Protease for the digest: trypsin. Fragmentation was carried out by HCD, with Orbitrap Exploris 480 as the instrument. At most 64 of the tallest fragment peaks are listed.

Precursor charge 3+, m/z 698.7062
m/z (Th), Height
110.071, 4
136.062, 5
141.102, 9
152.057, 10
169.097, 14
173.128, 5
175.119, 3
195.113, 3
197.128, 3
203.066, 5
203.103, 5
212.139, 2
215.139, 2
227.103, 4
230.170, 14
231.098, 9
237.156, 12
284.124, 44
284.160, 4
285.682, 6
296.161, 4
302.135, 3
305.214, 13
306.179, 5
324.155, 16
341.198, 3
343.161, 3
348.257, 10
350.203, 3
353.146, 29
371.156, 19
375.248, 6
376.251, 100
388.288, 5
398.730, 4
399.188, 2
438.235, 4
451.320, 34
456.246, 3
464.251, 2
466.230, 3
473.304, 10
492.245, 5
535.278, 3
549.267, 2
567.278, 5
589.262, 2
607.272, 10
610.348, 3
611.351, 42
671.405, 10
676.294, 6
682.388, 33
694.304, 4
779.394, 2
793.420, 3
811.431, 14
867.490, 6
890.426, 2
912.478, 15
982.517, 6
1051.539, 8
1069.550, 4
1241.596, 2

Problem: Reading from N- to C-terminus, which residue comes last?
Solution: It is lysine (K).

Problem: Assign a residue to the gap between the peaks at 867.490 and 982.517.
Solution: For a gap of 115.027, the match is aspartate (D), with residue mass 115.027.

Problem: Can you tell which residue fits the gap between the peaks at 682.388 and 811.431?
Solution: The difference is 129.043, which corresponds to glutamate (E), residue mass 129.043.

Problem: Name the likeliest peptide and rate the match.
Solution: (tmtpro)-APPEPADSLTEAC(cam)K(tmtpro)
Probability correct: 99%

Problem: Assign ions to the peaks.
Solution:
- internal PA-CO, 141.102
- internal PA, 169.097
- internal PP, 195.113
- internal LT-H2O, 197.128
- internal DS, 203.066
- internal TE-CO, 203.103
- internal LT, 215.139
- internal PE, 227.103
- internal TE, 231.098
- internal PAD, 284.124
- internal TEA, 302.135
- whole tag, 305.214
- y2++, 306.179
- internal PPE, 324.155
- a1, 348.257
- internal PADS, 371.156
- b1, 376.251
- y1, 451.320
- b2, 473.304
- internal PPEPA, 492.245
- internal PPEPAD, 607.272
- y2, 611.351
- y3, 682.388
- y4-H2O, 793.420
- y4, 811.431
- b6, 867.490
- y5, 912.478
- b7, 982.517
- b8-H2O, 1051.539
- b8, 1069.550

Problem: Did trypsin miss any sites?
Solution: Zero.

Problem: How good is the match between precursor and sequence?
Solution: The m/z should be 698.7059 in theory, so the error is +0.4 ppm.